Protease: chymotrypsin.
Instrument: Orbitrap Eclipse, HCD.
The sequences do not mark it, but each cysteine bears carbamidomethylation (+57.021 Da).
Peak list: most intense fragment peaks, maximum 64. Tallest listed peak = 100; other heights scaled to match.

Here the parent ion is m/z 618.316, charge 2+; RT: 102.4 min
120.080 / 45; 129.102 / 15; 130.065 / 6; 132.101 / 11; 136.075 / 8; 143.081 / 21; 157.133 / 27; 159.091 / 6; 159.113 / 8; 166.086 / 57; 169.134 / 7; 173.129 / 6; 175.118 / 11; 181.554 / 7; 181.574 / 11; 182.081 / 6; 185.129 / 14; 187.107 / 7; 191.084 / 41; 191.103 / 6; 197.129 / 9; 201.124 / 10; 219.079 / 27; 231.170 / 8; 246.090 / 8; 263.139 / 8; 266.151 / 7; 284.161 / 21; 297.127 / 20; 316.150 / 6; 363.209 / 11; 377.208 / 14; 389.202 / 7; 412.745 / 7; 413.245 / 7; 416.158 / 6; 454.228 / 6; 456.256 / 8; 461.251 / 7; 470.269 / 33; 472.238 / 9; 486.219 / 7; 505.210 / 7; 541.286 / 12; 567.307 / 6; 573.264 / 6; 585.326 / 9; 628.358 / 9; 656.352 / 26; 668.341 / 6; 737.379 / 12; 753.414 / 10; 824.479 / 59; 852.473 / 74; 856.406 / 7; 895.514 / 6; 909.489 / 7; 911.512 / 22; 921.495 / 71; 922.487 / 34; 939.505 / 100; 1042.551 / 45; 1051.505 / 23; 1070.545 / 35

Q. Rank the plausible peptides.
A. ALERWPVSMF [0.99]

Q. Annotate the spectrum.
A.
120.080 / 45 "imm. F"; 129.102 / 15 "unknown"; 130.065 / 6 "unknown"; 132.101 / 11 "unknown"; 136.075 / 8 "unknown"; 143.081 / 21 "unknown"; 157.133 / 27 "a2"; 159.091 / 6 "imm. W"; 159.113 / 8 "VS-CO internal"; 166.086 / 57 "y1"; 169.134 / 7 "PV-CO internal"; 173.129 / 6 "unknown"; 175.118 / 11 "unknown"; 181.554 / 7 "unknown"; 181.574 / 11 "unknown"; 182.081 / 6 "unknown"; 185.129 / 14 "b2"; 187.107 / 7 "VS internal"; 191.084 / 41 "SM-CO internal"; 191.103 / 6 "unknown"; 197.129 / 9 "PV internal"; 201.124 / 10 "unknown"; 219.079 / 27 "SM internal"; 231.170 / 8 "unknown"; 246.090 / 8 "unknown"; 263.139 / 8 "unknown"; 266.151 / 7 "PVS-H2O internal"; 284.161 / 21 "PVS internal"; 297.127 / 20 "y2"; 316.150 / 6 "unknown"; 363.209 / 11 "unknown"; 377.208 / 14 "b6(2+)"; 389.202 / 7 "unknown"; 412.745 / 7 "unknown"; 413.245 / 7 "unknown"; 416.158 / 6 "unknown"; 454.228 / 6 "unknown"; 456.256 / 8 "unknown"; 461.251 / 7 "b8-H2O(2+)"; 470.269 / 33 "b4"; 472.238 / 9 "unknown"; 486.219 / 7 "unknown"; 505.210 / 7 "unknown"; 541.286 / 12 "unknown"; 567.307 / 6 "unknown"; 573.264 / 6 "unknown"; 585.326 / 9 "unknown"; 628.358 / 9 "a5"; 656.352 / 26 "b5"; 668.341 / 6 "unknown"; 737.379 / 12 "unknown"; 753.414 / 10 "unknown"; 824.479 / 59 "a7"; 852.473 / 74 "b7"; 856.406 / 7 "unknown"; 895.514 / 6 "unknown"; 909.489 / 7 "unknown"; 911.512 / 22 "a8"; 921.495 / 71 "b8-H2O"; 922.487 / 34 "b8-NH3"; 939.505 / 100 "b8"; 1042.551 / 45 "a9"; 1051.505 / 23 "y8"; 1070.545 / 35 "b9"

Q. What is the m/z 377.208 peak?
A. The peak at m/z 377.208 is assigned to b6(2+), which represents the first 6 residues (ALERWP), charge 2+.

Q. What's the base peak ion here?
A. m/z 939.505: b8, the first 8 residues (ALERWPVS), charge 1+.